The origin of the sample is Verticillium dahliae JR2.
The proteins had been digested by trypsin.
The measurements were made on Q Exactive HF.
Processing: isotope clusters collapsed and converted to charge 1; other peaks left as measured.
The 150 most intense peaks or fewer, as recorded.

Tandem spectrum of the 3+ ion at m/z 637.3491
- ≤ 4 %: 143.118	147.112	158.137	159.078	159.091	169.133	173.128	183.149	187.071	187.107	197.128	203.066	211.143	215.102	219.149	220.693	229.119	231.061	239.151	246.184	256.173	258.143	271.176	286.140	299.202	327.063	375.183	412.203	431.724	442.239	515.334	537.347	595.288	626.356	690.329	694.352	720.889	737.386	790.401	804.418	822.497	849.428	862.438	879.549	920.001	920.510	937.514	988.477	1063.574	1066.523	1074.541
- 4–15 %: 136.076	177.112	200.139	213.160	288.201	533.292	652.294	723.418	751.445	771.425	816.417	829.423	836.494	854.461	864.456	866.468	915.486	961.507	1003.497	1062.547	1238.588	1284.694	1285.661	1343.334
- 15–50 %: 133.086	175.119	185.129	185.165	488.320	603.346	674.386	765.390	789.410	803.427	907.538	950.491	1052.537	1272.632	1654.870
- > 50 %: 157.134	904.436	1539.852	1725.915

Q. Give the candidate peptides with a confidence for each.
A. {"ALADVRPIAVDDADSIIR": 0.99}

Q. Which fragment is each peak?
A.
- 175.119: y1+
- 288.201: y2+
- 488.320: y4+
- 603.346: y5+
- 674.386: y6+
- 789.410: y7+
- 904.436: y8+
- 1003.497: y9+
- 1074.541: y10+
- 1284.694: y12+
- 720.889: y13++
- 1539.852: y14+
- 1654.870: y15+
- 1725.915: y16+
- 920.001: y17++
- 185.129: b2+
- 626.356: b6+
- 723.418: b7+
- 836.494: b8+
- 907.538: b9+
- 271.176: y2-NH3+
- 854.461: y16-H2O++
- 157.134: a2+
- 159.078: internal-AD-CO
- 183.149: internal-PI-CO
- 187.071: internal-AD
- 187.107: internal-DV-CO
- 203.066: internal-DS
- 211.143: internal-PI
- 215.102: internal-DV
- 231.061: internal-DD
- 286.140: internal-ADV
- 442.239: internal-ADVR
- 158.137: a2+ M+1
- 920.510: y17++ M+1

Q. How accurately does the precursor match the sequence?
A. The deviation from the calculated m/z of 637.3496 is -0.7 ppm.

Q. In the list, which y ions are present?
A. y1, y2, y4, y5, y6, y7, y8, y9, y10, y12, y13, y14, y15, y16 and y17.